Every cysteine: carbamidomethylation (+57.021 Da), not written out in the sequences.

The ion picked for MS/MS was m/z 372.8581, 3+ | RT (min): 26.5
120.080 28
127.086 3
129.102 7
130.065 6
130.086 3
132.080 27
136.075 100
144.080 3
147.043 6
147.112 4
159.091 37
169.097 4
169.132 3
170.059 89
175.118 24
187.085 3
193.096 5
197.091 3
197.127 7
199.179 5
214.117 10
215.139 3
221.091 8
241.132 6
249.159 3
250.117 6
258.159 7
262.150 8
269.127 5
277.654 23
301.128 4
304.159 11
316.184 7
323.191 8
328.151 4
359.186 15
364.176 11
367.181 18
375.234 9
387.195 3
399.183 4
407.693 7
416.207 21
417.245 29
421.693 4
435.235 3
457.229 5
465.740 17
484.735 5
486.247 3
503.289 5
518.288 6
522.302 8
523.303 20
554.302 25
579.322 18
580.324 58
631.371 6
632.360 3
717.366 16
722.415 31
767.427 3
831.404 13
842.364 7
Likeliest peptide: WVNYHLER [high]
Modified residues: none
Molecular formula: C52H73N15O13
Monoisotopic mass: 1115.5512 Da
Mass error: +1.1 ppm
Matched intensity: 45%
Bond coverage: 7 of 7
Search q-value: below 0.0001
Species: Caenorhabditis elegans
Observed mass: 1115.552 Da
Peak labels:
- 136.075: Y immonium
- 159.091: W immonium
- 175.118: y_1
- 214.117: internal VN
- 258.159: a_2
- 277.654: y_4^2
- 301.128: internal YH
- 304.159: y_2
- 359.186: y_5^2
- 367.181: precursor-NH3^3
- 407.693: y_6-NH3^2
- 416.207: y_6^2
- 417.245: y_3
- 457.229: y_7-NH3^2
- 465.740: y_7^2
- 554.302: y_4
- 717.366: y_5
- 831.404: y_6

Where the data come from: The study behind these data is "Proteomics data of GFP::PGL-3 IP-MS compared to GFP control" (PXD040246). The sample was taken from Caenorhabditis elegans. Conditions of this sample: material: embryos; treatment: heat stress (26 °C); extract: GFP-Trap immunoprecipitation. The enzyme used for digestion was trypsin. The fragmentation method was HCD, and the measurements were made on Orbitrap Exploris 480.